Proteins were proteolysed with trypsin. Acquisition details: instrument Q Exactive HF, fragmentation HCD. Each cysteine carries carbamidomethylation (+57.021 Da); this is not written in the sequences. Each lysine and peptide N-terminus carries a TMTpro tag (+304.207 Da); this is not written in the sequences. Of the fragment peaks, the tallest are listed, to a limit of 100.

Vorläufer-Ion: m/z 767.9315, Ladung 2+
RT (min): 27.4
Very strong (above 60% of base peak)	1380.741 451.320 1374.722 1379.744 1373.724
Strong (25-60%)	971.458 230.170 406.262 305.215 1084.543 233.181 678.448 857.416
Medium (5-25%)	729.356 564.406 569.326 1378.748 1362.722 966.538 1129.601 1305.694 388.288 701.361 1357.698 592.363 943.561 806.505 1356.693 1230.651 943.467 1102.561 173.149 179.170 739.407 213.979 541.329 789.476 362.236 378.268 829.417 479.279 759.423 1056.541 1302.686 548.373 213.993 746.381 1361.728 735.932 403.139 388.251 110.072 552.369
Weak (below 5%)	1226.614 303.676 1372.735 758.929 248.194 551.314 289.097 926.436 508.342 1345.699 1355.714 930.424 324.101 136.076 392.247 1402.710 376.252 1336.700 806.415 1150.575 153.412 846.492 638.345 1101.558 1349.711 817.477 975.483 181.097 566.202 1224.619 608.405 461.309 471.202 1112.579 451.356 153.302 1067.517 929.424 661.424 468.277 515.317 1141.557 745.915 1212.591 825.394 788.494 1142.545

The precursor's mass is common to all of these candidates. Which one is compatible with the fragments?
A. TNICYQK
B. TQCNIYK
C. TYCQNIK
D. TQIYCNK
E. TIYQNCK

C, which is TYCQNIK. Compare the matched b and y ions: 4 for A, 4 for B, 12 for C, 4 for D and 4 for E.

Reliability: very high, 99%
Identified fragments: 136.076: imm. Y | 305.215: intact tag | 378.268: a(1) | 403.139: internal CQN | 406.262: b(1) | 451.320: y(1) | 541.329: a(2) | 551.314: b(2)-H2O | 564.406: y(2) | 566.202: internal YCQN | 569.326: b(2) | 661.424: y(3)-NH3 | 678.448: y(3) | 701.361: a(3) | 729.356: b(3) | 758.929: prec-H2O^2 | 759.423: prec-NH3^2 | 788.494: y(4)-H2O | 789.476: y(4)-NH3 | 806.505: y(4) | 829.417: a(4) | 857.416: b(4) | 943.467: a(5) | 966.538: y(5) | 971.458: b(5) | 1056.541: a(6) | 1067.517: b(6)-NH3 | 1084.543: b(6) | 1112.579: y(6)-NH3 | 1129.601: y(6)